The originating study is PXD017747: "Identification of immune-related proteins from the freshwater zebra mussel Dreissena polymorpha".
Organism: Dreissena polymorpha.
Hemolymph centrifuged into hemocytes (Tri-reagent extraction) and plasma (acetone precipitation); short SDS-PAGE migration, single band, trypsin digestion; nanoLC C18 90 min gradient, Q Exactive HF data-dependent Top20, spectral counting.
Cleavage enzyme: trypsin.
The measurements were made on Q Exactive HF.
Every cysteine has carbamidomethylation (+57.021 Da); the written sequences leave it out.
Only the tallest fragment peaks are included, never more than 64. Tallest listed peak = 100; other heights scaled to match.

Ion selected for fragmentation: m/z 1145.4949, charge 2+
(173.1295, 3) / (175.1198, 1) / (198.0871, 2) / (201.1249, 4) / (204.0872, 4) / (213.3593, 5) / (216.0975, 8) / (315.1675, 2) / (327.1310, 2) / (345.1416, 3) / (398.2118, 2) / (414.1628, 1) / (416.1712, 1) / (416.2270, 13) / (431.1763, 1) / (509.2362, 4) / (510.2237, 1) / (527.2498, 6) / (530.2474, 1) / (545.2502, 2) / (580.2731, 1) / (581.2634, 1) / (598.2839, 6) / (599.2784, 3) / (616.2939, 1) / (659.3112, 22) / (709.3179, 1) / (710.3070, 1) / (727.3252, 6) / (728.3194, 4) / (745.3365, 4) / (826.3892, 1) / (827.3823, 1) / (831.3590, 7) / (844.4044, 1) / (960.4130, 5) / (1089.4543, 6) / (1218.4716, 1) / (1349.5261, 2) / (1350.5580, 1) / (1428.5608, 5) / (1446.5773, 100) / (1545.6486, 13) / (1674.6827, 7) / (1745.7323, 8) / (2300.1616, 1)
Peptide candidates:
1. SINTEAEVPMEEEGDGGEGPSR 99%
Mods: none
Error: +2.2 ppm
Intensity explained: 91%
Cleavages seen: 15 of 21
Observed mass: 2288.975 Da
Peak identities: y1 = 175.1198, y4 = 416.2270, y7 = 659.3112, y9 = 831.3590, y10 = 960.4130, y11 = 1089.4543, y12 = 1218.4716, y13 = 1349.5261, y14 = 1446.5773, y15 = 1545.6486, y16 = 1674.6827, b2 = 201.1249, b3 = 315.1675, b5 = 545.2502, b6 = 616.2939, b7 = 745.3365, b8 = 844.4044, b17 = 1745.7323, y4-H2O = 398.2118, y14-H2O = 1428.5608, b5-H2O = 527.2498, b6-H2O = 598.2839, b6-NH3 = 599.2784, b7-H2O = 727.3252, b7-NH3 = 728.3194, b8-H2O = 826.3892, b8-NH3 = 827.3823, a2 = 173.1295, internal NT-H2O = 198.0871, internal NT = 216.0975, internal NTE-H2O = 327.1310, internal NTE = 345.1416, internal TEAE = 431.1763